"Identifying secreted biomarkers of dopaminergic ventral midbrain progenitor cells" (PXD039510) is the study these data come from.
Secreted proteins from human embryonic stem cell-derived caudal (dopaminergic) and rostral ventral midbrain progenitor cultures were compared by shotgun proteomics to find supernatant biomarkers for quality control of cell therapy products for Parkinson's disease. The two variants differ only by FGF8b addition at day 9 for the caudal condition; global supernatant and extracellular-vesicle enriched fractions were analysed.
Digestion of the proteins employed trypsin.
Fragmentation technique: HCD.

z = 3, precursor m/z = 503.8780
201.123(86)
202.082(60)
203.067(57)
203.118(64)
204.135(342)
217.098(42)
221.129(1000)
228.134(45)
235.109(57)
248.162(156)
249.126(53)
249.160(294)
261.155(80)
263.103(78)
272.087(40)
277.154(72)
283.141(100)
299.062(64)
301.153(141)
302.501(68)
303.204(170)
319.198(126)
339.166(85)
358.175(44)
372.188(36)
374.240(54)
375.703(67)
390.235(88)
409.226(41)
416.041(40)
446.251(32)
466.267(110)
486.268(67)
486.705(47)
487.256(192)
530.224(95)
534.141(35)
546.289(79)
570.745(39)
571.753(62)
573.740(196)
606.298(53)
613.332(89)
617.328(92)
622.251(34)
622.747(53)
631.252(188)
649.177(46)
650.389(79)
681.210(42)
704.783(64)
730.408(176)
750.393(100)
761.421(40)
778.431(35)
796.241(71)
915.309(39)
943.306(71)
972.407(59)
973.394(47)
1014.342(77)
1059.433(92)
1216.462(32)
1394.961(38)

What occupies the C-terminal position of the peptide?
Residue: lysine (K).

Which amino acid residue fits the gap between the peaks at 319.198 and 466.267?
A gap of 147.069 fits phenylalanine (F), residue mass 147.068.

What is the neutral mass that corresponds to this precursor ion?
1508.612 Da, the result of (m/z minus 1.00728) times 3.

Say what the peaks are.
248.162 -> y2 +TK, 319.198 -> y3 +A, 466.267 -> y4 +F, 613.332 -> y5 +F, 750.393 -> y6 +H, 375.703 -> y6 2+, 972.407 -> y7 +C(cys), 486.705 -> y7 2+, 1059.433 -> y8 +S, 530.224 -> y8 2+, 573.740 -> y9 2+ +S, 631.252 -> y10 2+ +D, 704.783 -> y11 2+ +F, 249.126 -> b2 +TF, 622.251 -> y10-H2O 2+, 622.747 -> y10-NH3 2+, 221.129 -> a2, 203.067 -> internal-DS, 235.109 -> internal-FD-CO, 263.103 -> internal-FD, 534.141 -> internal-SSC(cys)H

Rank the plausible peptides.
TFDSSC(cys)HFFATK
Confidence: good, 90%

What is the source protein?
SPARC (SPARC, P09486), residues 118 to 129.

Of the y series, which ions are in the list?
y2, y3, y4, y5, y6, y7, y8, y9, y10 and y11.